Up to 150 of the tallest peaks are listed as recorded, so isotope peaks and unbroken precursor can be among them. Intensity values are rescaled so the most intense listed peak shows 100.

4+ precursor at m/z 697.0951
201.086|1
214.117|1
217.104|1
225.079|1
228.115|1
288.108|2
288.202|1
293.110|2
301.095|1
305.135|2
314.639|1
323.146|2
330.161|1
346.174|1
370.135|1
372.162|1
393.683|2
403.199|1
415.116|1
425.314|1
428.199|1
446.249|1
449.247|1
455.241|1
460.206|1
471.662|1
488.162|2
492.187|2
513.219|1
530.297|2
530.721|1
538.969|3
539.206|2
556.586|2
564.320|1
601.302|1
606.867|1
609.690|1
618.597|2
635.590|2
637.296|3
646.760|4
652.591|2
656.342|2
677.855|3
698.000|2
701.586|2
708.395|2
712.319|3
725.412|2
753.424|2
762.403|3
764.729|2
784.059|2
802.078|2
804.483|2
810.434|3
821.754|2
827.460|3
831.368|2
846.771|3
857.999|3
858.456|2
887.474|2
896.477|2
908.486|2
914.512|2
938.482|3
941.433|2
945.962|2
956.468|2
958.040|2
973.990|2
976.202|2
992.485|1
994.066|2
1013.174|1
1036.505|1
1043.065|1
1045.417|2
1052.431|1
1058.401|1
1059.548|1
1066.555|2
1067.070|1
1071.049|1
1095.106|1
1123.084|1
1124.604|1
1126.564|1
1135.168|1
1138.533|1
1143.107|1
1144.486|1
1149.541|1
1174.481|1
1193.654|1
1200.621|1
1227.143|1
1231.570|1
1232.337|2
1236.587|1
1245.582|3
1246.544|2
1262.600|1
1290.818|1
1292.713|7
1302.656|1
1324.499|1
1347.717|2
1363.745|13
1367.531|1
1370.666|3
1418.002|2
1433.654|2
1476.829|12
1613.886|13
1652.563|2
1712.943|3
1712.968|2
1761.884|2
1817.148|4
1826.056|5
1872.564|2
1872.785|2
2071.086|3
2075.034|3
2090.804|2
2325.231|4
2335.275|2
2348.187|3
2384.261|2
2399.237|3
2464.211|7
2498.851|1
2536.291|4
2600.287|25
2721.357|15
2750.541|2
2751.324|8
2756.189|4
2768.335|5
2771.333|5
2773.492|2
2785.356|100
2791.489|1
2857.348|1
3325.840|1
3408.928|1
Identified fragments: 1292.713: y10, 1363.745: y11 +A, 1476.829: y12 +L, 1613.886: y13 +H, 1712.968: y14 +V, 1826.056: y15 +L, 2348.187: y20, 821.754: y21^3 +D, 2600.287: y22 +H, 323.146: b3 +GQH, 941.433: b17^2, 887.474: y7-NH3, 564.320: y9-H2O^2, 2399.237: y21-CH4SO, 2536.291: y22-CH4SO, 305.135: b3-H2O, 471.662: b9-H2O^2, 646.760: b12-NH3^2, 2785.356: p
Proposed sequence: GQHDGC(cam)M(ox)ASLVHLAFQIYEALRPR, strong
PTMs: carbamidomethylation on C6 and oxidation on M7; Matched intensity: 45%; From protein: Exportin-5 (Xpo5, Q924C1); Protein positions: 1084-1107; Protein's organism: Mus musculus; Observed mass: 2784.351 Da; Specificity: one end was not made by the enzyme; Residues whose order the peaks leave open: G1-Q2, G5-S9, F15-I17, Y18-R24

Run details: Taxon: Mus musculus. Experimental condition: treatment: proximity-dependent biotinylation of Lima1 interactors; extract: anti-biotin antibody enrichment of biotinylated peptides. The digest was prepared with trypsin. Mass spectrometer: timsTOF Pro. Multiply charged fragments may be listed at their singly charged m/z, since the data were charge-deconvoluted.